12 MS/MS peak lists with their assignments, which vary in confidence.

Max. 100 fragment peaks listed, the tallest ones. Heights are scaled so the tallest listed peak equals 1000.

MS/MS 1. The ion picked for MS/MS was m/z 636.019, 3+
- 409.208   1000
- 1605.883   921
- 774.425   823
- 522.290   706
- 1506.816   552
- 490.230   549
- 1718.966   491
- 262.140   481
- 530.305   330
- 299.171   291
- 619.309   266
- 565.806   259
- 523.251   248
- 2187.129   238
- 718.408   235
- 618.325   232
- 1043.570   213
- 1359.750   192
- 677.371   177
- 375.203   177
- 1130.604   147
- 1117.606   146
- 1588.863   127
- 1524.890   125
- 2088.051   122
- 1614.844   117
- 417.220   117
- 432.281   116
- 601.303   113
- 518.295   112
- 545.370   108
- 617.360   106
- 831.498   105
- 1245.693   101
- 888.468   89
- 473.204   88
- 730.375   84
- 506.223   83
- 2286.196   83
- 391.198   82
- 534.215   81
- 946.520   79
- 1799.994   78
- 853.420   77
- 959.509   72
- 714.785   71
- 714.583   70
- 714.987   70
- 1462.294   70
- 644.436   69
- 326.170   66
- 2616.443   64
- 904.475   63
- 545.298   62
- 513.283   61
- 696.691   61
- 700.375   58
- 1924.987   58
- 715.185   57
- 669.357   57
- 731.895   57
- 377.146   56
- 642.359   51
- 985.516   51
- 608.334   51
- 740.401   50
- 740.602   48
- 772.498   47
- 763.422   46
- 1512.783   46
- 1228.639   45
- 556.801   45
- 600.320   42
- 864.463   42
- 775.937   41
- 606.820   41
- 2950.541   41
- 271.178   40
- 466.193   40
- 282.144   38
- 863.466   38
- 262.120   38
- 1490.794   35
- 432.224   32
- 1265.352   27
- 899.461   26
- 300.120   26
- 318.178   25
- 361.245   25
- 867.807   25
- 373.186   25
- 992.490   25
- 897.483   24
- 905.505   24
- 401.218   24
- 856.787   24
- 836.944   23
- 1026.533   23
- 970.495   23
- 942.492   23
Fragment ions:
y3 +TLK: 361.245
y4 +A: 432.281
y5 +I: 545.370
y6 +V: 644.436
y7 +Q: 772.498
y10 +DTE: 1117.606
y11 +K: 1245.693
y12 +N: 1359.750
y13 +F: 1506.816
y14 +V: 1605.883
y15 +I: 1718.966
b3 +NAI: 299.171
y14-17: 1588.863
b3-17: 282.144
b9-18: 985.516
a3: 271.178
Peptide candidates:
#1 NAIVFNKDTEQVIATLK as its M+2 isotope - 90%
Chemical formula: C85H142N22O27 | Cleavages seen: 11 of 16 | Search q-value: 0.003 | Species: Nematostella vectensis | Precursor neutral mass: 1905.035 Da (M+2 peak)

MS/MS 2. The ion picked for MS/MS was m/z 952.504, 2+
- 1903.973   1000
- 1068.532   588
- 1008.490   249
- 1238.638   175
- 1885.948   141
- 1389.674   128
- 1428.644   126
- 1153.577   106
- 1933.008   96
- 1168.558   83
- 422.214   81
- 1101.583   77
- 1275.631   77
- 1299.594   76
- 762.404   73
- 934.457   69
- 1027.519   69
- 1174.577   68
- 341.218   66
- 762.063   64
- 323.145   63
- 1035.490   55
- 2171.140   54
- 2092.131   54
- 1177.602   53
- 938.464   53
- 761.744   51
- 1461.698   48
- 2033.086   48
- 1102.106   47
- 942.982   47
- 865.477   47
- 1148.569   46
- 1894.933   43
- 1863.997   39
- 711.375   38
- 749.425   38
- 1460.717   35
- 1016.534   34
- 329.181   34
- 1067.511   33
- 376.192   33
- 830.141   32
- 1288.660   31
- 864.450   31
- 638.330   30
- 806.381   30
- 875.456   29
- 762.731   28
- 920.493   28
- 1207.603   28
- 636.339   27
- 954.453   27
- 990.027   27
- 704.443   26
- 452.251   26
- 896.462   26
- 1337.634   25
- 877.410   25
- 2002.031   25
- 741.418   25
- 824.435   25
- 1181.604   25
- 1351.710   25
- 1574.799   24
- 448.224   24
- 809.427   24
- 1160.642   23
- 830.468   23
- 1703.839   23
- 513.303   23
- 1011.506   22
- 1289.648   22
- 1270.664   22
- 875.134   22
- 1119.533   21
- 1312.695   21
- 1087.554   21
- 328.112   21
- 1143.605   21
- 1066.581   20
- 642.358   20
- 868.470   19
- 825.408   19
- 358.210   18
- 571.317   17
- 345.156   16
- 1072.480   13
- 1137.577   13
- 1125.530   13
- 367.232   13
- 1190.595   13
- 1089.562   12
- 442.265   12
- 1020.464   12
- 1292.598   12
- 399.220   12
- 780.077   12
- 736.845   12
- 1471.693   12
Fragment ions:
y4: 376.192
y6 +FL: 636.339
y7 +L: 749.425
y8 +D: 864.450
y9 +Y: 1027.519
y10 +F: 1174.577
y11 +T: 1275.631
y11^2: 638.330
y12 +N: 1389.674
y13 +A: 1460.717
b3 +AKE: 329.181
b4 +L: 442.265
b5 +A: 513.303
b8 +NTF: 875.456
b7-17: 711.375
parent-17^2: 942.982
Peptide candidates:
#1 AKELANTFYDLFLGGSR as its M+2 isotope - 90%
Chemical formula: C87H132N22O26 | Cleavages seen: 10 of 16 | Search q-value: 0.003 | Species: Nematostella vectensis | Precursor neutral mass: 1902.993 Da (M+2 peak)

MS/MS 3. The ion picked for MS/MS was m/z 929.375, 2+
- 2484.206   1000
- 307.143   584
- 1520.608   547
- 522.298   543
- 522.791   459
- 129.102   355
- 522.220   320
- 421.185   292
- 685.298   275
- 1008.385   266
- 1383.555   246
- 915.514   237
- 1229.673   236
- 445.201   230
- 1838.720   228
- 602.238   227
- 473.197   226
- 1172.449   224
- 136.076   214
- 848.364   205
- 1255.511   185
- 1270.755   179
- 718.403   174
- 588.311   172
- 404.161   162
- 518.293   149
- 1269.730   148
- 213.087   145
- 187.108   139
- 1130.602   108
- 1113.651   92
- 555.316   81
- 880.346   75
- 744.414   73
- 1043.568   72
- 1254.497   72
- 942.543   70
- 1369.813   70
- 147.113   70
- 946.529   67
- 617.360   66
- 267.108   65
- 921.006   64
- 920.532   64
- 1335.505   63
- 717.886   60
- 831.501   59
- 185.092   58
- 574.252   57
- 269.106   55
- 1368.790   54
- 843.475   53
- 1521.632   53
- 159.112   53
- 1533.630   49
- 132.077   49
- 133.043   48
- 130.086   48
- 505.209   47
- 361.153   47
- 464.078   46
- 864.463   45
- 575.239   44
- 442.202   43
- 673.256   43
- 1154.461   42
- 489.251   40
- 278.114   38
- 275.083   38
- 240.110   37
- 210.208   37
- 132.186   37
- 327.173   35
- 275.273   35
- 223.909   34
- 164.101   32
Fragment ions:
y1 +K: 147.113
y2 +C[Carbamidomethyl]: 307.143
y3 +N: 421.185
y5 +YT: 685.298
y6 +Y: 848.364
y9 +NYE: 1254.497
y10 +E: 1383.555
y11 +H: 1520.608
b4: 473.197
b5 +E: 602.238
b8 +NYE: 1008.385
y1-18: 129.102
y1-17: 130.086
y3-17: 404.161
y4-17: 505.209
a4: 445.201
imm(C(cam)): 133.043
imm(Y): 136.076
Peptide candidates:
#1 FGMHENYEYYTNC[Carbamidomethyl]K as its M+2 isotope - 99%
Chemical formula: C82H110N20O26S2 | Cleavages seen: 8 of 13 | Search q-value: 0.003 | Species: Nematostella vectensis | Precursor neutral mass: 1856.735 Da (M+2 peak)

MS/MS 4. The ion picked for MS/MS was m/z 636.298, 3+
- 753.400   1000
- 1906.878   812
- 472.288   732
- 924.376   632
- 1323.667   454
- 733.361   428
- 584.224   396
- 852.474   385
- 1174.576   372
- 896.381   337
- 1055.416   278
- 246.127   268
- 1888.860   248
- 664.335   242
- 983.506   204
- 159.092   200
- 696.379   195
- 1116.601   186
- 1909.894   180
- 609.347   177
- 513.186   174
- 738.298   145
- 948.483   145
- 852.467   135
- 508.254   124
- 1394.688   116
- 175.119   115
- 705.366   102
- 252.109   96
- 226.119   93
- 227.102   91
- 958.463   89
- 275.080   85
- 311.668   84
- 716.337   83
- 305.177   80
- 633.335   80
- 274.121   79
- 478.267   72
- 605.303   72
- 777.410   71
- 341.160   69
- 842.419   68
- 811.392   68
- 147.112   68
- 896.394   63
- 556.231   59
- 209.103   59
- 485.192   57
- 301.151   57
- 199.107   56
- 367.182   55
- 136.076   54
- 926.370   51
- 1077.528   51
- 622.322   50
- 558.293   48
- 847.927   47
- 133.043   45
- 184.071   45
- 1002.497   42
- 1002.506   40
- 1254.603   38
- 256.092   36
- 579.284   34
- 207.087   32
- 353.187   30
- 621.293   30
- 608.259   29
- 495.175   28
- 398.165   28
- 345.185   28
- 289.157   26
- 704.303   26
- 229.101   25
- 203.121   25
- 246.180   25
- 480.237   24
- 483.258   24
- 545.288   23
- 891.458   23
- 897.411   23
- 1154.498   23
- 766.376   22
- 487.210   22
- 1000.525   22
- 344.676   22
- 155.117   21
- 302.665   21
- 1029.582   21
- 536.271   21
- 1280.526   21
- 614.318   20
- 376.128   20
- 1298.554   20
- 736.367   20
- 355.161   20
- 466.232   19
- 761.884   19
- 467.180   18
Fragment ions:
y1 +R: 175.119
y4 +PSL: 472.288
y5 +H: 609.347
y5^2: 305.177
y6 +S: 696.379
y7 +G: 753.400
y8 +V: 852.467
y9 +M: 983.506
y12 +PGW: 1323.667
y13 +A: 1394.688
y14^2 +H: 766.376
b2 +[Carbamidomethyl]-C[Carbamidomethyl]G: 275.080
b3 +T: 376.128
b4 +H: 513.186
b5 +A: 584.224
b7 +PG: 738.298
b8 +W: 924.376
b9 +M: 1055.416
y7-17: 736.367
y9-18^2: 483.258
b4-18: 495.175
b12-18: 1280.526
a4: 485.192
a5: 556.231
a8: 896.381
parent: 1906.878
internal HA: 209.103
internal APG: 226.119
internal PGW: 341.160
imm(C(cam)): 133.043
imm(W): 159.092
Peptide candidates:
#1 [Carbamidomethyl]-C[Carbamidomethyl]GTHAPGWMVGSHPSLR - 70%
Precursor neutral mass: 1905.872 Da

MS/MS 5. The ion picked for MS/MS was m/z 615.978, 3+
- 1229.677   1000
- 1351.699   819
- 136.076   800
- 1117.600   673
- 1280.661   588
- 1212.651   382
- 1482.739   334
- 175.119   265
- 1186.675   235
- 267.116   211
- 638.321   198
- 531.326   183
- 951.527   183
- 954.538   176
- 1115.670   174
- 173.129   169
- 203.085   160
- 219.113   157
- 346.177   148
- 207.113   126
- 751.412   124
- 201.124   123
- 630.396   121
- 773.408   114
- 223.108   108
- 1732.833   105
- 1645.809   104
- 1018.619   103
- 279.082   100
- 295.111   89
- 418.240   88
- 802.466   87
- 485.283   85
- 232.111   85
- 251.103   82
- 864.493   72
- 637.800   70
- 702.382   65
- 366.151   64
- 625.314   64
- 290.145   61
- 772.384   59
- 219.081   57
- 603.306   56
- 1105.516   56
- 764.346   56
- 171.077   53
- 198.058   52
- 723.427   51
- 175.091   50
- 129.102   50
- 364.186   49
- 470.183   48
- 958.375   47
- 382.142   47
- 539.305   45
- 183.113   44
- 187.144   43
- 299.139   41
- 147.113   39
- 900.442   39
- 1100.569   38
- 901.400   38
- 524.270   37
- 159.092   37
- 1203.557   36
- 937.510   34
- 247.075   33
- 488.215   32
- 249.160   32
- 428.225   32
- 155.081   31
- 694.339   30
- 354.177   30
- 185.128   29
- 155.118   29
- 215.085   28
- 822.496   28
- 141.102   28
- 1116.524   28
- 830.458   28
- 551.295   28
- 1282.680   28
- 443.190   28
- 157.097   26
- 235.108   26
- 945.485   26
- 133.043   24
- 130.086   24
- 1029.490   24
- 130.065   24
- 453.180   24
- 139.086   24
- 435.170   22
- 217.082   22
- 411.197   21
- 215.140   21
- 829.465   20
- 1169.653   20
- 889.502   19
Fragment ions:
y1 +R: 175.119
y2 +D: 290.145
y3 +K: 418.240
y4 +L: 531.326
y5 +V: 630.396
y8 +NN[Ammonia-loss]L: 954.538
y9 +Y: 1117.600
y10 +Y: 1280.661
y11 +A: 1351.699
y12 +M: 1482.739
y13 +Y: 1645.809
y14 +S: 1732.833
b2 +LS: 201.124
b3 +Y: 364.186
y8-17: 937.510
y9-17: 1100.569
b2-18: 183.113
b3-18: 346.177
a2: 173.129
internal MA-28: 175.091
internal MA: 203.085
internal AY-28: 207.113
internal SY-28: 223.108
internal AY: 235.108
internal SY: 251.103
internal YM-28: 267.116
internal YM: 295.111
internal YMA: 366.151
internal SYM: 382.142
internal SYMA: 453.180
internal YNN[Ammonia-loss]L: 488.215
imm(Y): 136.076
Peptide candidates:
#1 LSYMAYYNN[Ammonia-loss]LVLKDR - 40%
#2 LSYMAYYN[Ammonia-loss]NLVLKDR - 35%
Precursor neutral mass: 1844.912 Da

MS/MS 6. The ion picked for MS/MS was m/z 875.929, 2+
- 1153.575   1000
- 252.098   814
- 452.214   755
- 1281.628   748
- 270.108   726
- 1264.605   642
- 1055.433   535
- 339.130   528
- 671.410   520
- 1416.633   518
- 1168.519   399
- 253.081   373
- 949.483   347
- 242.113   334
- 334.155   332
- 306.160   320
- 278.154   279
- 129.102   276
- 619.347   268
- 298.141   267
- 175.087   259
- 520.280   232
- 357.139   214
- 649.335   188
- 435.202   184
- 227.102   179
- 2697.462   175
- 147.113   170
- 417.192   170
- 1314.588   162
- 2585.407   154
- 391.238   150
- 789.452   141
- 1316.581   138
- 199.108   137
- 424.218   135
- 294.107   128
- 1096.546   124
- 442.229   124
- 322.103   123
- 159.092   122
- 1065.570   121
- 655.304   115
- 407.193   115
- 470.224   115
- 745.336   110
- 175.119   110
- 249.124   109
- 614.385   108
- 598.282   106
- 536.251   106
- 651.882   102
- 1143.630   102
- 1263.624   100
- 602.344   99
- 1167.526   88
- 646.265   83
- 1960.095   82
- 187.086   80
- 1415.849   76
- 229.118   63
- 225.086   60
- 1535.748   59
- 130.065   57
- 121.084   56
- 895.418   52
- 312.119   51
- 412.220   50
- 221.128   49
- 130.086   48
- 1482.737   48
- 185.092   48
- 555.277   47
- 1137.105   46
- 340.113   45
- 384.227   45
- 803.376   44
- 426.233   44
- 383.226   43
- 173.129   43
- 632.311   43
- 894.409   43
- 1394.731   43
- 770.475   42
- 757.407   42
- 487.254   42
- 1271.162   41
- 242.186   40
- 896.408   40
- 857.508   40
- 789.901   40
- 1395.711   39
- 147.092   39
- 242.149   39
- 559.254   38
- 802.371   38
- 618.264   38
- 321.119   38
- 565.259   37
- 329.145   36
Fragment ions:
y1 +K: 147.113
y2 +M: 278.154
y3 +I: 391.238
y4 +E: 520.280
y5 +V: 619.347
y7 +GI: 789.452
y8 +C[Carbamidomethyl]: 949.483
y9 +F: 1096.546
y10 +G: 1153.575
y11 +Q: 1281.628
y14^2 +PSI: 789.901
b2 +[Carbamidomethyl]-DP: 270.108
b3 +S: 357.139
b4 +I: 470.224
b5 +Q: 598.282
b6 +G: 655.304
b7 +F: 802.371
y1-18: 129.102
y1-17: 130.086
y11-18: 1263.624
y11-17: 1264.605
y11-18^2: 632.311
b2-18: 252.098
b3-18: 339.130
b4-18: 452.214
a2: 242.113
a3: 329.145
a4: 442.229
internal PS: 185.092
internal VE: 229.118
internal IQ: 242.149
internal PSIQ: 426.233
Peptide candidates:
#1 [Carbamidomethyl]-DPSIQGFC[Carbamidomethyl]GIVEIMK - 70%
#2 D[Carbamidomethyl]PSIQGFC[Carbamidomethyl]GIVEIMK - 20%
Species: Nematostella vectensis | Precursor neutral mass: 1749.843 Da

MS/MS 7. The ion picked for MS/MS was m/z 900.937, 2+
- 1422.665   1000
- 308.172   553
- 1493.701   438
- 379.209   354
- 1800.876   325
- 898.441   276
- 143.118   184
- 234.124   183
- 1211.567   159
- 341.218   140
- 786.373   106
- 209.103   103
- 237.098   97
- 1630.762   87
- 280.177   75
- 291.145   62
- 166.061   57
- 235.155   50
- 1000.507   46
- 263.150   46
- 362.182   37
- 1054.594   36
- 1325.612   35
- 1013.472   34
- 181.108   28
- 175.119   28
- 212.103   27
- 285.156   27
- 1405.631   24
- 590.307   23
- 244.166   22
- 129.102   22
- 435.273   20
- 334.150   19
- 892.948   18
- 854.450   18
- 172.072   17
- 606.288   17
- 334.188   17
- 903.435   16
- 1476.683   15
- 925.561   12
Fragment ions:
y1 +R: 175.119
y3 +IF: 435.273
y7: 898.441
y8 +D: 1013.472
y10 +PT: 1211.567
y10^2: 606.288
y11 +N: 1325.612
y12 +P: 1422.665
y13 +A: 1493.701
y14 +H: 1630.762
b2 +[Carbamidomethyl]-IH: 308.172
b3 +A: 379.209
b5 +PN: 590.307
b8 +PTD: 903.435
y12-17: 1405.631
y13-17: 1476.683
a1: 143.118
a2: 280.177
parent: 1800.876
internal HA-28: 181.108
internal HA: 209.103
internal PN: 212.103
Peptide candidates:
#1 [Carbamidomethyl]-IHAPNPTDGYNEIFR - 60%
#2 IH[Carbamidomethyl]APNPTDGYNEIFR - 25%
Species: Nematostella vectensis | Precursor neutral mass: 1799.859 Da

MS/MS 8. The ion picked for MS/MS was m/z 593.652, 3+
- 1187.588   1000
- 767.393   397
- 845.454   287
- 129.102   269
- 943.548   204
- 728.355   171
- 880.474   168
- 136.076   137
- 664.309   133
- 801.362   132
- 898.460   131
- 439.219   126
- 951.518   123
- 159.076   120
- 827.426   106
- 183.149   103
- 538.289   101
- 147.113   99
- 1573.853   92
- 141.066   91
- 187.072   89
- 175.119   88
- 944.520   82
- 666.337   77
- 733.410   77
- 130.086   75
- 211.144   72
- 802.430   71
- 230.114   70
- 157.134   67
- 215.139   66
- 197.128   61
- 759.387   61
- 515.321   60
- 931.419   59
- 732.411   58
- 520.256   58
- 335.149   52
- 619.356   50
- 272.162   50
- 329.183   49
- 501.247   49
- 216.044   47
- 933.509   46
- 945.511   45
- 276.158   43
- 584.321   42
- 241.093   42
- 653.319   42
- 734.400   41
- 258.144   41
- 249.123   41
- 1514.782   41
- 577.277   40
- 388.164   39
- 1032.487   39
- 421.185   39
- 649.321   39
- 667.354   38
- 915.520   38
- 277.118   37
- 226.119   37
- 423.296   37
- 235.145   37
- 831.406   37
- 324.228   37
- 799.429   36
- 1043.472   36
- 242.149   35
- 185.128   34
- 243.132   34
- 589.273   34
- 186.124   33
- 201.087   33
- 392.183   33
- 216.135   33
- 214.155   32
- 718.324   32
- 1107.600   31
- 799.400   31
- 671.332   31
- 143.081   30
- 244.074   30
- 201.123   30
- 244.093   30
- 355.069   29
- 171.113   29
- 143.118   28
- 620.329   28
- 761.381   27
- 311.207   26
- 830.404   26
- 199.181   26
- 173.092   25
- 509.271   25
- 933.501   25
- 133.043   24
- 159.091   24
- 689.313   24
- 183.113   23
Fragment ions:
y1 +K: 147.113
y2 +E: 276.158
y3 +Y: 439.219
y4 +V: 538.289
y5 +Q: 666.337
y6 +T: 767.393
y7 +L: 880.474
y8 +A: 951.518
y10 +GV: 1107.600
y13^2 +DKL: 732.411
b2 +GE: 187.072
b6: 671.332
b7 +G: 728.355
b8 +V: 827.426
b9 +A: 898.460
y1-18: 129.102
y1-17: 130.086
y2-18: 258.144
y5-17: 649.321
y8-18: 933.501
y14-18: 1573.853
b6-18: 653.319
a2: 159.076
a8: 799.429
internal TQV: 329.183
internal VYE: 392.183
imm(Y): 136.076
Peptide candidates:
#1 GEQDKLGVALTQVYEK as its M+1 isotope - 99%
Chemical formula: C78H128N20O27 | Cleavages seen: 12 of 15 | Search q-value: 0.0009 | Species: Nematostella vectensis | Precursor neutral mass: 1777.934 Da (M+1 peak)

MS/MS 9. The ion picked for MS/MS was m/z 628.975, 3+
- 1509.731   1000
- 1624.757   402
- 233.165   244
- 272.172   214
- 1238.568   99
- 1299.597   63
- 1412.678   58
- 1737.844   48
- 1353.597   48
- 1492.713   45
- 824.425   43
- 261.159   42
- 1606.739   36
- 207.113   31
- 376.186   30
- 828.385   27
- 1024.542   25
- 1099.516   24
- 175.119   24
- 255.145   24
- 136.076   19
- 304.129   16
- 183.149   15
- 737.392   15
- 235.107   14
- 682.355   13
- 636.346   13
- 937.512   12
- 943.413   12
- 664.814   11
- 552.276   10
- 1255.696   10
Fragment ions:
y1 +R: 175.119
y2 +P: 272.172
y6: 828.385
y7 +D: 943.413
y8 +R: 1099.516
y10 +AE: 1299.597
y11 +L: 1412.678
y12 +P: 1509.731
y13 +D: 1624.757
y14 +I: 1737.844
b2 +FI: 261.159
b3 +D: 376.186
y2-17: 255.145
y12-17: 1492.713
y13-18: 1606.739
a2: 233.165
internal PLAERD: 682.355
imm(Y): 136.076
Peptide candidates:
#1 FIDPLAERDTYYEPR - 99%
Chemical formula: C86H125N21O27 | Cleavages seen: 10 of 14 | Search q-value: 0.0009 | Precursor neutral mass: 1883.903 Da | Specificity: one end was not made by the enzyme

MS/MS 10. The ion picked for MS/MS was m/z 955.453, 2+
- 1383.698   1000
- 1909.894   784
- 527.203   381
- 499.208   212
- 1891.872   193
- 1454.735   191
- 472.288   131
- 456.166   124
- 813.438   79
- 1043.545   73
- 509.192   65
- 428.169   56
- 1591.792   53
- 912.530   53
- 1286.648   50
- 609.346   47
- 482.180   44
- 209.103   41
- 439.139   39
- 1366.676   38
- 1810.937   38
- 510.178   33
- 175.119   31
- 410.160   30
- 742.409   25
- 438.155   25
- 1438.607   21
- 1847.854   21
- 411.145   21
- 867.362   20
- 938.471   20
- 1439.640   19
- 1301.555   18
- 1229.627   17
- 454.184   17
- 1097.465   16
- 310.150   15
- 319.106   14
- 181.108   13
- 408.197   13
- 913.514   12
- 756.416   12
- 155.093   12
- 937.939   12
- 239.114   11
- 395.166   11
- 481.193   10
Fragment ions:
y1 +R: 175.119
y4 +PSL: 472.288
y5 +H: 609.346
y6 +F: 756.416
y7 +G: 813.438
y9 +MV: 1043.545
y10 +W: 1229.627
y11 +G: 1286.648
y12 +P: 1383.698
y13 +A: 1454.735
y14 +H: 1591.792
b3 +C[Carbamidomethyl]GT: 319.106
b4 +H: 456.166
b5 +A: 527.203
b8 +PGW: 867.362
b10 +MV: 1097.465
b12 +GF: 1301.555
b13 +H: 1438.607
y12-17: 1366.676
b4-18: 438.155
b5-18: 509.192
a4: 428.169
a5: 499.208
parent: 1909.894
internal HA-28: 181.108
internal HA: 209.103
internal TH: 239.114
internal THA: 310.150
Peptide candidates:
#1 C[Carbamidomethyl]GTHAPGWMVGFHPSLR - 75%
Precursor neutral mass: 1908.891 Da

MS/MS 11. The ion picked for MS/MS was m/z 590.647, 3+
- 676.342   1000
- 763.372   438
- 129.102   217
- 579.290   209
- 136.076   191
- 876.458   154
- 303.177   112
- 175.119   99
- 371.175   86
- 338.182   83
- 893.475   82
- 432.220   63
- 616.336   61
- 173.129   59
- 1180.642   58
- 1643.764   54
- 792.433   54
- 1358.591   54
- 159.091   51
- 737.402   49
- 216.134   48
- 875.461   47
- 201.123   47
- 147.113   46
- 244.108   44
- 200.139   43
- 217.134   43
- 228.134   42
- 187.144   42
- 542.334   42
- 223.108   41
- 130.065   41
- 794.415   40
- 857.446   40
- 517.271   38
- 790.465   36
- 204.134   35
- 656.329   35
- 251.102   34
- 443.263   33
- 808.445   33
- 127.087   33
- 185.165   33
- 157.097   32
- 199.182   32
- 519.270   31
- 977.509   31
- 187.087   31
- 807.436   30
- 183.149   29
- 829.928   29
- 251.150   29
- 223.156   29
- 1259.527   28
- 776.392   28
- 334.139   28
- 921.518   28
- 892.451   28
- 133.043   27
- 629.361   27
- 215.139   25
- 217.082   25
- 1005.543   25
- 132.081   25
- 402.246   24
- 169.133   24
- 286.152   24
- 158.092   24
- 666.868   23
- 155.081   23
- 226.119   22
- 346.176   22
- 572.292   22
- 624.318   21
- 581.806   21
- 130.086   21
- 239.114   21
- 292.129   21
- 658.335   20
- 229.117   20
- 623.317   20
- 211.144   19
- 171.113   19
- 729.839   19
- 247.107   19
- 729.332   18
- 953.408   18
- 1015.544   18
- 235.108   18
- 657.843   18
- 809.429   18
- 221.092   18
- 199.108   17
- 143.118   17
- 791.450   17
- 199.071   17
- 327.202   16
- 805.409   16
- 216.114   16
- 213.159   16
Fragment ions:
y1 +R: 175.119
y2 +Q: 303.177
y3 +E: 432.220
y4 +F: 579.290
y5 +P: 676.342
y6 +S: 763.372
y7 +L: 876.458
y8 +T: 977.509
b2 +SK: 216.134
b4 +NI: 443.263
b5 +V: 542.334
b6 +S: 629.361
b7 +Y: 792.433
b8 +T: 893.475
y1-17: 158.092
y2-17: 286.152
y5-18: 658.335
b2-17: 199.108
b8-18: 875.461
internal LS-28: 173.129
internal IV-28: 185.165
internal TL-28: 187.144
internal NI-28: 200.139
internal LS: 201.123
internal IV: 213.159
internal TL: 215.139
internal SY-28: 223.108
internal NI: 228.134
internal SY: 251.102
internal NIV: 327.202
imm(Y): 136.076
Peptide candidates:
#1 SKNIVSYTLSPFEQR as its M+1 isotope - 99%
Chemical formula: C79H125N21O25 | Cleavages seen: 12 of 14 | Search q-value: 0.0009 | Species: Nematostella vectensis | Precursor neutral mass: 1768.919 Da (M+1 peak)

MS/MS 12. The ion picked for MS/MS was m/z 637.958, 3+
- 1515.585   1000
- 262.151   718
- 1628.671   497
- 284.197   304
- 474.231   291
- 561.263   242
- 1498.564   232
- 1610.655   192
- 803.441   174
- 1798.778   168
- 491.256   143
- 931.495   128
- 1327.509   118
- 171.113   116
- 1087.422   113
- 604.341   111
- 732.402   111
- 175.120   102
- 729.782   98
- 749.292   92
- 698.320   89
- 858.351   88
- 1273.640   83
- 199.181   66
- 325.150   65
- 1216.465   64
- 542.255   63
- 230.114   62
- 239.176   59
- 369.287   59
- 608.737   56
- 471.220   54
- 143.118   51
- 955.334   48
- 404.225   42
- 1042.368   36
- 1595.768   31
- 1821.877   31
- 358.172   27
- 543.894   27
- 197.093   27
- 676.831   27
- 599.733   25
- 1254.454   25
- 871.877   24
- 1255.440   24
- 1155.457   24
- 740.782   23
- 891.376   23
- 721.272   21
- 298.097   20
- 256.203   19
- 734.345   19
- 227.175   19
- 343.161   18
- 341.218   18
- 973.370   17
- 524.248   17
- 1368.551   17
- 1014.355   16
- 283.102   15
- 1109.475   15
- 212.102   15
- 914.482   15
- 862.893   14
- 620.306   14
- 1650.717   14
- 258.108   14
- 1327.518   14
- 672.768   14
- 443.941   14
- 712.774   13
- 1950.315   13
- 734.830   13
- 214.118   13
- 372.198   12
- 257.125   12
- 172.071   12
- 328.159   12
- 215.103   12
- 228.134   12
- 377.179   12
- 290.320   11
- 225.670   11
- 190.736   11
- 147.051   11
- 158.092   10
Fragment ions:
y1 +R: 175.120
y2 +S: 262.151
y3 +D: 377.179
y4 +P: 474.231
y5 +S: 561.263
y6 +H: 698.320
y7 +C[Carbamidomethyl]: 858.351
y9 +ND: 1087.422
y10 +E: 1216.465
y10^2: 608.737
y11^2 +Q: 672.768
y12^2 +N: 729.782
y13 +G: 1515.585
y14 +I: 1628.671
y16 +GI: 1798.778
b2 +IG: 171.113
b3 +I: 284.197
b15: 1650.717
y1-17: 158.092
y10-18^2: 599.733
y11-17: 1327.509
y12-17^2: 721.272
y13-17: 1498.564
y13-18^2: 749.292
y14-18: 1610.655
y16-17^2: 891.376
a2: 143.118
a3: 256.203
internal GN: 172.071
internal II-28: 199.181
internal II: 227.175
internal QE-28: 230.114
internal QE: 258.108
internal C[Carbamidomethyl]H: 298.097
internal GIIG: 341.218
Peptide candidates:
#1 IGIIGNQENDC[Carbamidomethyl]HSPDSR - 75%
Precursor neutral mass: 1910.852 Da

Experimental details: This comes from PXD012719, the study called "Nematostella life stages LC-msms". Sample organism: Nematostella vectensis. The peptides result from digestion with trypsin. MS/MS acquired on Q Exactive. Fragment peaks have been charge-reduced to 1+ wherever their charge could be determined.